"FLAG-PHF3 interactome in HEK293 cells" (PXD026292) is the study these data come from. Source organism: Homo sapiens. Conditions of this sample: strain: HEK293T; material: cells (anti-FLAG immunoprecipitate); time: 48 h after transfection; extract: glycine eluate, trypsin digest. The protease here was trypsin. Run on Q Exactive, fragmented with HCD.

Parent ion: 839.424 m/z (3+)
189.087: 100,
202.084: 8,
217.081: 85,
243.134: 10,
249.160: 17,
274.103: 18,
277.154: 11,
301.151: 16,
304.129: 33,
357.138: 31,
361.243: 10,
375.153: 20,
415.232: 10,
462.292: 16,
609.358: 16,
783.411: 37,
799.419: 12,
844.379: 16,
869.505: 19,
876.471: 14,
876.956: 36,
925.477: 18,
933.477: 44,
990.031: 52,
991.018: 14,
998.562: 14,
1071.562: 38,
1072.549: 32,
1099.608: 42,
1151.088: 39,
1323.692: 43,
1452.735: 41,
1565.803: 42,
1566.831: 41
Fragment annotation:
* 189.087 = a2
* 217.081 = b2
* 243.134 = IE internal
* 249.160 = YL-CO internal
* 274.103 = b3
* 277.154 = YL internal
* 301.151 = NSV internal
* 357.138 = b4-H2O
* 361.243 = y3
* 375.153 = b4
* 462.292 = y4
* 609.358 = y5
* 783.411 = y13^2
* 869.505 = y7
* 876.471 = y15^2
* 933.477 = y16^2
* 990.031 = y17^2
* 998.562 = y8
* 1071.562 = y18^2
* 1099.608 = y9
* 1323.692 = y11
* 1452.735 = y12
* 1565.803 = y13
Sequences that fit:
- SEGTYLNSVIESHTEFIFTTIK, probability 99%
Monoisotopic mass: 2515.2482 Da; Matched intensity: 74%; Cleavages seen: 15 of 21; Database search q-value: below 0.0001; Species: Homo sapiens